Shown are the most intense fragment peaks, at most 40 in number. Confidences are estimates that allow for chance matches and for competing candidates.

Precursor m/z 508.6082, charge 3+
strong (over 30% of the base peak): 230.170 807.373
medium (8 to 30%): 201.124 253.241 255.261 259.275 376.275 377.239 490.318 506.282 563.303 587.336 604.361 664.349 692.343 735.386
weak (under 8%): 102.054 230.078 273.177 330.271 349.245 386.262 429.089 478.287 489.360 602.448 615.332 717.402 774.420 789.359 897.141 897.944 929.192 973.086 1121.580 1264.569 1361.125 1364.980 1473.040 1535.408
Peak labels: 376.275 -> y1 +K(tmt), 490.318 -> y2 +N, 604.361 -> y3 +N, 377.239 -> b1 +(tmt)-F, 506.282 -> b2 +E, 563.303 -> b3 +G, 692.343 -> b4 +E, 807.373 -> b5 +D, 587.336 -> y3-NH3, 789.359 -> b5-H2O, 349.245 -> a1, 478.287 -> a2, 664.349 -> a4, 102.054 -> E immonium, 230.170 -> cleaved tag
ID: (tmt)-FEGEDLNNK(tmt)
Confidence: 0.99
PTMs: a TMT 6/10/11-plex tag on the N-terminus and a TMT 6/10/11-plex tag on K9
Mass error: -0.4 ppm
Share of listed intensity explained: 67%
Backbone bonds with an ion: 8 of 8
From protein: RIB43A-like with coiled-coils protein 2 (MGAL_10B031858, A0A8B6FBZ7)
Protein positions: 142-150
Residues the ladder does not order: none

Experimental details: Organism: Mytilus galloprovincialis. The sample: run type: fraction series; material: gills; mixed conditions: control, solvent control (acetone) and TDCPP 10 µg/L at 7 and 28 days; extract: high pH reversed-phase peptide fraction; fraction: fraction 3. Peptides were produced with trypsin as the protease. MS/MS acquired on LTQ Orbitrap Elite.